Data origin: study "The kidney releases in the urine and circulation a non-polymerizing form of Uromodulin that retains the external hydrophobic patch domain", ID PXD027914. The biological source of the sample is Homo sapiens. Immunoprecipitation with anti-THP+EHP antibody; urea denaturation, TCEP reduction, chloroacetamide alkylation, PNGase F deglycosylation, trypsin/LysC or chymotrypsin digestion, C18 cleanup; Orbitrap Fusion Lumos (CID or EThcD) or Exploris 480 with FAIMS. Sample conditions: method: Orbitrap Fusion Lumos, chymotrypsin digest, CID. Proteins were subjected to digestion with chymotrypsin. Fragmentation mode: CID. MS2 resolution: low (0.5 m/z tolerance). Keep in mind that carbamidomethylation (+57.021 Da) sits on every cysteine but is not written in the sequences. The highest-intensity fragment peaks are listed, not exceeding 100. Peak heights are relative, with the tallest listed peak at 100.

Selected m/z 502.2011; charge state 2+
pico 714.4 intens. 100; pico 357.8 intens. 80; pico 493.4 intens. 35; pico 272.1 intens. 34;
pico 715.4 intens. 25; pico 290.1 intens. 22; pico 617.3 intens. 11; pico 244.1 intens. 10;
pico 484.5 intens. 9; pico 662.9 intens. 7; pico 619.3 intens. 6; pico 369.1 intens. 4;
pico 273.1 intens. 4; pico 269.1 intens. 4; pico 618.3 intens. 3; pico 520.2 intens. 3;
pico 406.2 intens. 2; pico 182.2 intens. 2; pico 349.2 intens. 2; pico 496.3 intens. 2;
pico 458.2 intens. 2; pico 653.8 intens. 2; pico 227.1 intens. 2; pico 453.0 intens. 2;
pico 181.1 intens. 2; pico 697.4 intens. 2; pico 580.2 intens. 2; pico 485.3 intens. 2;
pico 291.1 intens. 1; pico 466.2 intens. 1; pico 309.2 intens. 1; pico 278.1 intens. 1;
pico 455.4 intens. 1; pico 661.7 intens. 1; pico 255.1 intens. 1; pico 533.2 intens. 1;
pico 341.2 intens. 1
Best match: ECPPNSHY
Conf.: secure
Calculated mass: 1002.3865 Da | Matched intensity: 83% | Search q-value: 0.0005 | Neutral mass: 1002.388 Da | Cleavage: one end was not made by the enzyme
Fragment annotation: 182.2 [y1]; 272.1 [b2-H2O]; 290.1 [b2]; 357.8 [y6++]; 369.1 [b3-H2O]; 406.2 [y3]; 493.4 [p-H2O++]; 520.2 [y4]; 617.3 [y5]; 618.3 [y5 isotope]; 714.4 [y6]; 715.4 [y6 isotope]